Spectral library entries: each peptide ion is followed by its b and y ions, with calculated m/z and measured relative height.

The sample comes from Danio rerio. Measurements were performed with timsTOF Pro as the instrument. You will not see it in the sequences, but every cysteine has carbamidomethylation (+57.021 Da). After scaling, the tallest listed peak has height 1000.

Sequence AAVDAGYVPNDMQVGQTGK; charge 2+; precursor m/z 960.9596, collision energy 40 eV
Peak: 242.150 / 250 (b3)
Peak: 305.182 / 203 (y3)
Peak: 357.177 / 234 (b4)
Peak: 428.214 / 68 (b5)
Peak: 485.235 / 255 (b6)
Peak: 490.262 / 495 (y5)
Peak: 589.330 / 354 (y6)
Peak: 648.299 / 1000 (b7)
Peak: 717.389 / 328 (y7)
Peak: 747.367 / 859 (b8)
Peak: 844.420 / 260 (b9)
Peak: 848.429 / 151 (y8)
Peak: 963.456 / 47 (y9)
Peak: 1073.490 / 94 (b11)
Peak: 1077.499 / 276 (y10)
Peak: 1174.552 / 375 (y11)
Peak: 1273.620 / 146 (y12)

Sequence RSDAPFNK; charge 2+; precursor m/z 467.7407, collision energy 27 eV
Peak: 261.156 / 558 (y2)
Peak: 359.167 / 1000 (b3)
Peak: 408.224 / 221 (y3)
Peak: 430.204 / 858 (b4)
Peak: 505.277 / 363 (y4)
Peak: 527.257 / 221 (b5)
Peak: 576.314 / 89 (y5)
Peak: 674.326 / 779 (b6)
Peak: 691.341 / 345 (y6)
Peak: 788.369 / 195 (b7)

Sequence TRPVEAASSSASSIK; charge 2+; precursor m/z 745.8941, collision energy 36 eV
Peak: 258.156 / 309 (b2)
Peak: 347.229 / 700 (y3)
Peak: 434.261 / 436 (y4)
Peak: 454.277 / 82 (b4)
Peak: 505.298 / 236 (y5)
Peak: 583.320 / 427 (b5)
Peak: 592.330 / 227 (y6)
Peak: 654.357 / 773 (b6)
Peak: 679.362 / 518 (y7)
Peak: 725.394 / 1000 (b7)
Peak: 766.394 / 109 (y8)
Peak: 812.426 / 655 (b8)
Peak: 837.431 / 91 (y9)
Peak: 899.458 / 436 (b9)
Peak: 908.468 / 455 (y10)
Peak: 986.490 / 364 (b10)
Peak: 1037.511 / 164 (y11)
Peak: 1057.527 / 191 (b11)
Peak: 1144.559 / 427 (b12)
Peak: 1231.591 / 373 (b13)
Peak: 1233.632 / 218 (y13)
Peak: 1344.675 / 82 (b14)

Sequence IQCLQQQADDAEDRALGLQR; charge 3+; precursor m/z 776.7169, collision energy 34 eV
Peak: 242.150 / 558 (b2)
Peak: 303.178 / 320 (y2)
Peak: 402.181 / 605 (b3)
Peak: 407.256 / 456 (y7^2)
Peak: 464.770 / 313 (y8^2)
Peak: 473.283 / 61 (y4)
Peak: 515.265 / 333 (b4)
Peak: 564.810 / 1000 (y10^2)
Peak: 622.323 / 340 (y11^2)
Peak: 643.323 / 340 (b5)
Peak: 657.404 / 538 (y6)
Peak: 679.837 / 204 (y12^2)
Peak: 715.355 / 687 (y13^2)
Peak: 771.382 / 558 (b6)
Peak: 779.384 / 326 (y14^2)
Peak: 813.505 / 61 (y7)
Peak: 843.414 / 361 (y15^2)
Peak: 899.440 / 381 (b7)
Peak: 907.443 / 749 (y16^2)
Peak: 928.434 / 197 (b16^2)
Peak: 963.985 / 463 (y17^2)
Peak: 1044.000 / 599 (y18^2)
Peak: 1108.030 / 667 (y19^2)

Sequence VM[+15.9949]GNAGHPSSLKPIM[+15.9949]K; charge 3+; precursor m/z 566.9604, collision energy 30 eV
Peak: 294.148 / 394 (y2)
Peak: 304.133 / 370 (b3)
Peak: 342.150 / 309 (b7^2)
Peak: 407.232 / 327 (y3)
Peak: 418.175 / 279 (b4)
Peak: 460.268 / 242 (y8^2)
Peak: 504.285 / 285 (y4)
Peak: 508.794 / 503 (y9^2)
Peak: 534.251 / 388 (b11^2)
Peak: 546.234 / 242 (b6)
Peak: 577.324 / 297 (y10^2)
Peak: 605.834 / 212 (y11^2)
Peak: 632.380 / 285 (y5)
Peak: 641.353 / 279 (y12^2)
Peak: 646.824 / 200 (b13^2)
Peak: 683.293 / 218 (b7)
Peak: 698.374 / 352 (y13^2)
Peak: 703.366 / 370 (b14^2)
Peak: 726.885 / 1000 (y14^2)
Peak: 745.464 / 133 (y6)
Peak: 800.403 / 212 (y15^2)
Peak: 832.496 / 224 (y7)
Peak: 919.528 / 61 (y8)
Peak: 954.410 / 436 (b10)
Peak: 1016.581 / 527 (y9)

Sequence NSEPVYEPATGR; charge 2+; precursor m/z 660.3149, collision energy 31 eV
Peak: 331.125 / 145 (b3)
Peak: 404.225 / 138 (y4)
Peak: 501.278 / 304 (y5)
Peak: 630.321 / 333 (y6)
Peak: 690.309 / 283 (b6)
Peak: 793.384 / 536 (y7)
Peak: 819.352 / 283 (b7)
Peak: 892.452 / 159 (y8)
Peak: 916.405 / 283 (b8)
Peak: 989.505 / 1000 (y9)
Peak: 1118.548 / 65 (y10)

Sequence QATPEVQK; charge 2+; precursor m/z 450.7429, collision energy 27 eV
Peak: 275.171 / 318 (y2)
Peak: 374.240 / 430 (y3)
Peak: 503.282 / 689 (y4)
Peak: 527.246 / 185 (b5)
Peak: 600.335 / 1000 (y5)
Peak: 701.383 / 490 (y6)
Peak: 754.373 / 324 (b7)
Peak: 772.420 / 530 (y7)

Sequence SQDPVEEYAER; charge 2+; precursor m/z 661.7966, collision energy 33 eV
Peak: 216.098 / 155 (b2)
Peak: 304.162 / 77 (y2)
Peak: 331.125 / 1000 (b3)
Peak: 375.199 / 123 (y3)
Peak: 428.178 / 155 (b4)
Peak: 527.246 / 310 (b5)
Peak: 538.262 / 381 (y4)
Peak: 656.289 / 129 (b6)
Peak: 667.305 / 297 (y5)
Peak: 785.331 / 200 (b7)
Peak: 796.347 / 529 (y6)
Peak: 895.416 / 335 (y7)
Peak: 948.395 / 71 (b8)
Peak: 992.468 / 400 (y8)
Peak: 1107.495 / 264 (y9)